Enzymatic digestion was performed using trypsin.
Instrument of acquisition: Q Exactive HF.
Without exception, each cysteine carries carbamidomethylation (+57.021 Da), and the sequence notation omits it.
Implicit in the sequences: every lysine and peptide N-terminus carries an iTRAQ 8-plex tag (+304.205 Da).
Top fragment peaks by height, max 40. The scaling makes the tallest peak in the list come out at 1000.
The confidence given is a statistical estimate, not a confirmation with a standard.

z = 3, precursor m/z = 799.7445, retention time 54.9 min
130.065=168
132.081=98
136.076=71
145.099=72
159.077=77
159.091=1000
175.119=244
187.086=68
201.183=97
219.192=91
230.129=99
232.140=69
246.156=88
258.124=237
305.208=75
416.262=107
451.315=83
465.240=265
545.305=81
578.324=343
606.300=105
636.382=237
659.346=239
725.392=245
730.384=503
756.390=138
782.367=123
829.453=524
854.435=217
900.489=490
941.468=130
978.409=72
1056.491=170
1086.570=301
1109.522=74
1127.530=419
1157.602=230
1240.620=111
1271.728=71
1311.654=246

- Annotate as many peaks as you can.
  [(175.12, "y1 +R"), (416.26, "y3 +QL"), (545.31, "y4 +E"), (659.35, "y5 +N"), (730.38, "y6 +A"), (829.45, "y7 +V"), (900.49, "y8 +A"), (1086.57, "y9 +W"), (1157.60, "y10 +A"), (465.24, "b1 +C"), (578.32, "b2 +I"), (725.39, "b3 +F"), (854.44, "b4 +E"), (941.47, "b5 +S"), (1056.49, "b6 +N(deam)"), (1127.53, "b7 +A"), (1240.62, "b8 +I"), (1311.65, "b9 +A"), (1109.52, "b7-H2O"), (230.13, "internal-AW-CO"), (258.12, "internal-AW"), (159.09, "immonium W")]

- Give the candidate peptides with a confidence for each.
  CIFESN(deam)AIAWAVANEQLR - 0.99

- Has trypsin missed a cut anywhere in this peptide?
  No.

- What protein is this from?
  Elongation factor 1-gamma (C7M84_022687, A0A3R7NDA8), residues 64 to 81.